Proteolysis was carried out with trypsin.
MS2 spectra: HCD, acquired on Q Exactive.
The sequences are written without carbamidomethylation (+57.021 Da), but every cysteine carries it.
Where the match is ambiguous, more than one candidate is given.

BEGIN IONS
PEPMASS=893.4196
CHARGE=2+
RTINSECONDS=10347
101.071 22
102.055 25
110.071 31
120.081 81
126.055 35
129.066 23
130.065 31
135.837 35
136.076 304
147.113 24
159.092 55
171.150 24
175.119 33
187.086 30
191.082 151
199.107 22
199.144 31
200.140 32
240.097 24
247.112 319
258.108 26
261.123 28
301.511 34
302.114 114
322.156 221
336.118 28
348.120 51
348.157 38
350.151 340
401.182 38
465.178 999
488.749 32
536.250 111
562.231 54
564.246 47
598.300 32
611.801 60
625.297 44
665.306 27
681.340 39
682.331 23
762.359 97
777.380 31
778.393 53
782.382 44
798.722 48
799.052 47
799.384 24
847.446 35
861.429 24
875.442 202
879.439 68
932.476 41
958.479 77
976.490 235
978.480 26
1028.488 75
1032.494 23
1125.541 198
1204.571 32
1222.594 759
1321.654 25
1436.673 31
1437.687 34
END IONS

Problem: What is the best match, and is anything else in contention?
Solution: YWDVPPPGFEHITPM
Match confidence: very strong

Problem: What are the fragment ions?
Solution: 247.112: y2 +PM; 348.157: y3 +T; 598.300: y5 +HI; 1028.488: y9; 1125.541: y10 +P; 1222.594: y11 +P; 611.801: y11^2; 1321.654: y12 +V; 350.151: b2 +YW; 465.178: b3 +D; 564.246: b4 +V; 322.156: a2; 536.250: a4; 199.107: internal TP; 302.114: internal WD; 401.182: internal WDV; 625.297: internal PPPGFE; 665.306: internal PPGFEH; 681.340: internal PGFEHI; 102.055: imm E; 110.071: imm H; 120.081: imm F; 136.076: imm Y; 159.092: imm W

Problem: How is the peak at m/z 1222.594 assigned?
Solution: m/z 1222.594 = y11; the last 11 residues (PPPGFEHITPM), charge 1+.

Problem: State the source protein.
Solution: Splicing factor U2AF 50 kDa subunit (U2af50, Q24562, Drosophila melanogaster), residues 43 to 57 (shared; other genes: 7).